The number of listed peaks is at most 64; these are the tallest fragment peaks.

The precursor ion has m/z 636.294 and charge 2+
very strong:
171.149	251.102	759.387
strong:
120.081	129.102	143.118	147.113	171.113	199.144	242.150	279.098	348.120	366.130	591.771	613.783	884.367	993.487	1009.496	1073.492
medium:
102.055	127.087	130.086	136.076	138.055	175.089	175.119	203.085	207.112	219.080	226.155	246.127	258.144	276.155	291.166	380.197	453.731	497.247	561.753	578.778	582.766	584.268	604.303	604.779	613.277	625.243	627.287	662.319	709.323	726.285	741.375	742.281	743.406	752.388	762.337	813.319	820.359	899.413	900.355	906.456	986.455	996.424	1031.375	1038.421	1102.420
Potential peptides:
* DYSFPKEEEK (secure, 99%)
Mods: none
Monoisotopic mass: 1270.5717 Da
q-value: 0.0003
Neutral mass: 1270.573 Da
Matched peaks: 147.113 = y1, 276.155 = y2, 759.387 = y6, 380.197 = y6++, 906.456 = y7, 453.731 = y7++, 993.487 = y8, 497.247 = y8++, 578.778 = y9++, 279.098 = b2, 366.130 = b3, 996.424 = b8, 129.102 = y1-H2O, 130.086 = y1-NH3, 258.144 = y2-H2O, 741.375 = y6-H2O, 348.120 = b3-H2O, 251.102 = a2, 627.287 = p-H2O++, 226.155 = int(PK), 102.055 = E immonium, 120.081 = F immonium, 136.076 = Y immonium
Probable co-eluting peptide: VVSSM[Oxidation]FNTVSGK (2+), giving 199.144 = b2, 291.166 = y3, 752.388 = y7, 986.455 = y9, 1073.492 = y10

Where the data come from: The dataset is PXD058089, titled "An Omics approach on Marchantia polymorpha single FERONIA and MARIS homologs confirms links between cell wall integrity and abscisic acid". In terms of species, the sample is from Marchantia polymorpha. Conditions of this sample: run type: fraction series; material: thallus with rhizoids; pooled conditions: Tak-1, Tak-2, Mpfer-1, Mpmri-1; extract: strong cation exchange fractionation; fraction: SCX fraction 6. The proteins were cleaved with trypsin. The measurements used Q Exactive Plus as the mass spectrometer and HCD for fragmentation.